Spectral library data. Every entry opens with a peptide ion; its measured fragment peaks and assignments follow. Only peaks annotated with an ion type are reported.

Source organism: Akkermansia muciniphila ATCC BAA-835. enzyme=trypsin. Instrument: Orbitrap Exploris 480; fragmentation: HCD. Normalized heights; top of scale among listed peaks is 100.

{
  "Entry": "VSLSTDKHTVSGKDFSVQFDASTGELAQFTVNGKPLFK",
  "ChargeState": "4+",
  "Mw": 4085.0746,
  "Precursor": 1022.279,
  "data": [
  {"Mz": 101.071, "height": 18.7, "ann": "imm Q"},
  {"Mz": 120.081, "height": 24.2, "ann": "imm F"},
  {"Mz": 129.102, "height": 24.2, "ann": "y1-18"},
  {"Mz": 147.112, "height": 19.5, "ann": "y1"},
  {"Mz": 294.181, "height": 23.5, "ann": "y2"},
  {"Mz": 502.303, "height": 13.8, "ann": "y9^2"},
  {"Mz": 504.318, "height": 100.0, "ann": "y4"},
  {"Mz": 575.834, "height": 21.4, "ann": "y10^2"},
  {"Mz": 631.357, "height": 14.5, "ann": "y11-17^2"},
  {"Mz": 639.864, "height": 16.2, "ann": "y11^2"},
  {"Mz": 670.864, "height": 15.8, "ann": "b13^2"},
  {"Mz": 675.383, "height": 18.1, "ann": "y12^2"},
  {"Mz": 689.436, "height": 28.7, "ann": "y6"},
  {"Mz": 728.373, "height": 19.4, "ann": "b14^2"},
  {"Mz": 801.909, "height": 22.7, "ann": "b15^2"},
  {"Mz": 802.408, "height": 24.5, "ann": "b15^2+i"},
  {"Mz": 803.479, "height": 58.6, "ann": "y7"},
  {"Mz": 845.427, "height": 23.3, "ann": "b16^2"},
  {"Mz": 875.427, "height": 31.7, "ann": "b25^3"},
  {"Mz": 885.952, "height": 15.8, "ann": "b17-18^2"},
  {"Mz": 894.962, "height": 46.6, "ann": "b17^2"},
  {"Mz": 902.552, "height": 38.1, "ann": "y8"},
  {"Mz": 913.117, "height": 12.6, "ann": "b26^3"},
  {"Mz": 913.447, "height": 29.0, "ann": "b26^3+i"},
  {"Mz": 954.511, "height": 14.9, "ann": "y18^2"},
  {"Mz": 958.990, "height": 41.2, "ann": "b18^2"},
  {"Mz": 1003.594, "height": 66.3, "ann": "y9"},
  {"Mz": 1012.019, "height": 22.9, "ann": "y19^2"},
  {"Mz": 1018.023, "height": 42.0, "ann": "precursor-17^4"},
  {"Mz": 1018.276, "height": 65.4, "ann": "precursor-17^4+i"},
  {"Mz": 1018.526, "height": 57.7, "ann": "precursor-17^4+2i"},
  {"Mz": 1032.524, "height": 23.8, "ann": "b19^2"},
  {"Mz": 1068.557, "height": 20.5, "ann": "b10"},
  {"Mz": 1085.572, "height": 30.3, "ann": "y20^2"},
  {"Mz": 1090.047, "height": 20.4, "ann": "b20^2"},
  {"Mz": 1125.563, "height": 22.2, "ann": "b21^2"},
  {"Mz": 1141.096, "height": 15.3, "ann": "y21-17^2"},
  {"Mz": 1149.594, "height": 24.7, "ann": "y21^2"},
  {"Mz": 1150.644, "height": 69.6, "ann": "y10"},
  {"Mz": 1169.061, "height": 14.2, "ann": "b22^2"},
  {"Mz": 1169.567, "height": 29.0, "ann": "b22^2+i"},
  {"Mz": 1219.594, "height": 13.3, "ann": "b23^2"},
  {"Mz": 1278.722, "height": 31.3, "ann": "y11"},
  {"Mz": 1312.635, "height": 63.9, "ann": "b25^2"},
  {"Mz": 1349.766, "height": 25.1, "ann": "y12"},
  {"Mz": 1369.180, "height": 17.6, "ann": "b26^2"},
  {"Mz": 1369.679, "height": 37.2, "ann": "b26^2+i"},
  {"Mz": 1404.698, "height": 28.7, "ann": "b27^2"}
]
}
Estimated confidence: 0.99

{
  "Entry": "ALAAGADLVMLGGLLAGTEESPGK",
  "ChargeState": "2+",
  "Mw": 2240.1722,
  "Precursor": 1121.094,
  "data": [
  {"Mz": 129.102, "height": 5.0, "ann": "y1-18"},
  {"Mz": 185.128, "height": 10.4, "ann": "b2"},
  {"Mz": 204.134, "height": 4.9, "ann": "y2"},
  {"Mz": 256.165, "height": 17.0, "ann": "b3"},
  {"Mz": 271.140, "height": 5.2, "ann": "int. AAGA"},
  {"Mz": 301.187, "height": 42.5, "ann": "y3"},
  {"Mz": 315.131, "height": 9.7, "ann": "int. AGAD"},
  {"Mz": 327.203, "height": 7.1, "ann": "b4"},
  {"Mz": 357.178, "height": 5.6, "ann": "int. GADL"},
  {"Mz": 384.222, "height": 10.7, "ann": "b5"},
  {"Mz": 388.219, "height": 23.5, "ann": "y4"},
  {"Mz": 427.264, "height": 4.8, "ann": "a6"},
  {"Mz": 455.262, "height": 11.0, "ann": "b6"},
  {"Mz": 499.251, "height": 13.6, "ann": "y5-18"},
  {"Mz": 517.261, "height": 8.9, "ann": "y5"},
  {"Mz": 552.275, "height": 10.7, "ann": "b7-18"},
  {"Mz": 570.287, "height": 33.2, "ann": "b7"},
  {"Mz": 646.305, "height": 10.6, "ann": "y6"},
  {"Mz": 655.379, "height": 10.7, "ann": "a8"},
  {"Mz": 665.364, "height": 8.1, "ann": "b8-18"},
  {"Mz": 683.373, "height": 28.8, "ann": "b8"},
  {"Mz": 747.352, "height": 8.9, "ann": "y7"},
  {"Mz": 764.432, "height": 7.0, "ann": "b9-18"},
  {"Mz": 782.441, "height": 29.7, "ann": "b9"},
  {"Mz": 804.373, "height": 42.7, "ann": "y8"},
  {"Mz": 875.410, "height": 39.8, "ann": "y9"},
  {"Mz": 913.481, "height": 19.3, "ann": "b10"},
  {"Mz": 988.495, "height": 30.2, "ann": "y10"},
  {"Mz": 1026.568, "height": 7.9, "ann": "b11"},
  {"Mz": 1101.571, "height": 11.4, "ann": "y11"},
  {"Mz": 1140.605, "height": 6.7, "ann": "b13"},
  {"Mz": 1158.601, "height": 31.4, "ann": "y12"},
  {"Mz": 1215.622, "height": 100.0, "ann": "y13"},
  {"Mz": 1328.702, "height": 41.7, "ann": "y14"},
  {"Mz": 1459.747, "height": 59.6, "ann": "y15"},
  {"Mz": 1558.815, "height": 23.8, "ann": "y16"},
  {"Mz": 1671.897, "height": 5.7, "ann": "y17"},
  {"Mz": 1786.931, "height": 4.9, "ann": "y18"}
]
}
Estimated confidence: 0.99